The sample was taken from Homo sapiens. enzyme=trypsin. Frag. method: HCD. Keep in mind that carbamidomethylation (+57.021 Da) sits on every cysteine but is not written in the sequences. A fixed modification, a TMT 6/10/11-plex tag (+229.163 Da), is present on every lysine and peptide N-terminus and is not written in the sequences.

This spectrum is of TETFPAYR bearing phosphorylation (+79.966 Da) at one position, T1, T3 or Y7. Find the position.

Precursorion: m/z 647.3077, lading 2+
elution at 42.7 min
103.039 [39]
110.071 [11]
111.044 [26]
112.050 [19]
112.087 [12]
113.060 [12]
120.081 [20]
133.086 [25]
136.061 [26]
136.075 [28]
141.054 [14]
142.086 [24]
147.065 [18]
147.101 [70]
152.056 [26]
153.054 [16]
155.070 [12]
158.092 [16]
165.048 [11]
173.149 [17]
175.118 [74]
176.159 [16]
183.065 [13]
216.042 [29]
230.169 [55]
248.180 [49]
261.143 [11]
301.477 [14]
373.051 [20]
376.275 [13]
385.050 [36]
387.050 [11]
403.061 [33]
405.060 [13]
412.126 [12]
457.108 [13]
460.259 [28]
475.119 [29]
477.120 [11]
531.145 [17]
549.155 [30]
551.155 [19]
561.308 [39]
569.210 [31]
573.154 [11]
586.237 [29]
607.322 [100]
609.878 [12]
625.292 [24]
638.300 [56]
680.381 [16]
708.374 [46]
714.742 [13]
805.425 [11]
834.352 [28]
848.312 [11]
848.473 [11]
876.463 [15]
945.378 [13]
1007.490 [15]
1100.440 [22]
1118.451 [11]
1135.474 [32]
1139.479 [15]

The ions b3 at 561.308, y4 at 586.237 and b4 at 708.374 fit Y7 and not T3. Fits Y7, not T1: b3 at 561.308, y4 at 586.237 and b4 at 708.374. Modified at Y7: TETFPAY(ph)R.

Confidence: 0.99
Fragment assignments:
* 175.118 = y1
* 586.237 = y4
* 834.352 = y6
* 460.259 = b2
* 561.308 = b3
* 708.374 = b4
* 805.425 = b5
* 876.463 = b6
* 158.092 = y1-NH3
* 569.210 = y4-NH3
* 945.378 = y7-H2O
* 680.381 = a4
* 848.473 = a6
* 638.300 = precursor-H2O²⁺
* 412.126 = int(PAY(ph))
* 112.087 = immonium R-NH3
* 120.081 = immonium F
* 136.075 = immonium Y
* 216.042 = immonium Y(ph)
* 230.169 = tag ion